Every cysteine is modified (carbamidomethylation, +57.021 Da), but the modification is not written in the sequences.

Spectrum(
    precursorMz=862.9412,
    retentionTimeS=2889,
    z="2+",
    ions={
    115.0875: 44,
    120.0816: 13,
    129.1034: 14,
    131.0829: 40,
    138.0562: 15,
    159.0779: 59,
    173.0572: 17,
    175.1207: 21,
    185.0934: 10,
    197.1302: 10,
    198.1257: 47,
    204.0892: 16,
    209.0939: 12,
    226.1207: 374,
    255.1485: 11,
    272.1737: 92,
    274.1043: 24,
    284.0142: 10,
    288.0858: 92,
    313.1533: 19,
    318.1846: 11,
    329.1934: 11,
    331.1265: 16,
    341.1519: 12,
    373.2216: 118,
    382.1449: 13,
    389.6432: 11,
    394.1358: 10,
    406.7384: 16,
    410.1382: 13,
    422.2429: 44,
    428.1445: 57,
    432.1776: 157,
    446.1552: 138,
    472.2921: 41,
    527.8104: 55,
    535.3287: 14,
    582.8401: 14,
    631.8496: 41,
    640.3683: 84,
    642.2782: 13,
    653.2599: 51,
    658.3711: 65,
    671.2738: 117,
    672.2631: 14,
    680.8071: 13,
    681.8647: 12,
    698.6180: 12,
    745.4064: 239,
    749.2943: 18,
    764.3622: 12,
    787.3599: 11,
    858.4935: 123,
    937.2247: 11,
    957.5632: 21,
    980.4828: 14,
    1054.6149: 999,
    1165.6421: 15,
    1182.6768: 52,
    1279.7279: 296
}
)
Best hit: SADGDPQPVISWVTPR
Certainty: 0.99
Modifications: none; Elemental formula: C76H117N21O25; Error: +8.6 ppm; Bond coverage: 14 of 15; Protein match: Leucine-rich repeat and immunoglobulin-like domain-containing nogo receptor-interacting protein 2 (LINGO2, Q7L985); Protein positions: 433-448; Order taken from the database: S1-A2
Annotation: 1054.6149 y9, 226.1207 int PQ, 1279.7279 y11, 745.4064 y6, 446.1552 b5, 858.4935 y7, 373.2216 y3, 671.2738 b7, 288.0858 int DGD, 272.1737 y2, 640.3683 y11 2+, 658.3711 y5, 159.0779 b2, 428.1445 b5-H2O, 527.8104 y9 2+, 1182.6768 y10, 653.2599 b7-H2O, 198.1257 int PQ-CO, 422.2429 int PQPV, 472.2921 y4, 631.8496 y11-NH3 2+, 131.0829 a2, 274.1043 b3, 175.1207 y1, 957.5632 y8, 173.0572 int DG, 331.1265 b4, 1165.6421 y10-NH3, 535.3287 int PQPVI, 582.8401 y10-H2O 2+, 980.4828 b10, 255.1485 y2-NH3, 197.1302 int PV

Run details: Source organism: Homo sapiens. How were the ions fragmented? By HCD.